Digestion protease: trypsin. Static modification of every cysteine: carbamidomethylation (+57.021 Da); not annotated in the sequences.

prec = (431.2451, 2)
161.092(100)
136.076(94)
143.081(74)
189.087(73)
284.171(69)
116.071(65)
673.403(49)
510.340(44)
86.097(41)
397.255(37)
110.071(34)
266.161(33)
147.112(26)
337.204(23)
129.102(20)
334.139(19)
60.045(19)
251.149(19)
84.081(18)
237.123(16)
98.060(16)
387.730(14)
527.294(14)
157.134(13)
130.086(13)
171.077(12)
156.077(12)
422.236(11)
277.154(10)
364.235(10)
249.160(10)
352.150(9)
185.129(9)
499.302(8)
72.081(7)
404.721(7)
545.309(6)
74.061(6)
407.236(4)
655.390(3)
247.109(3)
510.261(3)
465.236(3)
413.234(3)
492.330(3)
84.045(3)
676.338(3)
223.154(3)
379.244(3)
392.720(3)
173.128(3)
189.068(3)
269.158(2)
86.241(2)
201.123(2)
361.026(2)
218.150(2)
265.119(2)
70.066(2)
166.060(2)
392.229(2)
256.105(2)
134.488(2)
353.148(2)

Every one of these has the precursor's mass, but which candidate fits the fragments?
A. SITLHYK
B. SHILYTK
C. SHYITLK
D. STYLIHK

The answer is D. Count the b and y ions that match: 3 for A, 2 for B, 2 for C and 10 for D.

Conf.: very high, 99%
Identified fragments: 147.11 y1 | 284.17 y2 | 397.26 y3 | 510.34 y4 | 673.40 y5 | 337.20 y5++ | 387.73 y6++ | 189.09 b2 | 352.15 b3 | 465.24 b4 | 129.10 y1-H2O | 130.09 y1-NH3 | 266.16 y2-H2O | 379.24 y3-H2O | 492.33 y4-H2O | 171.08 b2-H2O | 334.14 b3-H2O | 60.05 a1 | 161.09 a2 | 422.24 precursor-H2O++ | 223.15 internal IH-CO | 237.12 internal TY-CO | 247.11 internal TY-H2O | 249.16 internal YL-CO | 251.15 internal IH | 265.12 internal TY | 277.15 internal YL | 364.24 internal LIH | 527.29 internal YLIH | 74.06 imm T | 84.08 imm K-NH3 | 86.10 imm L/I | 110.07 imm H | 136.08 imm Y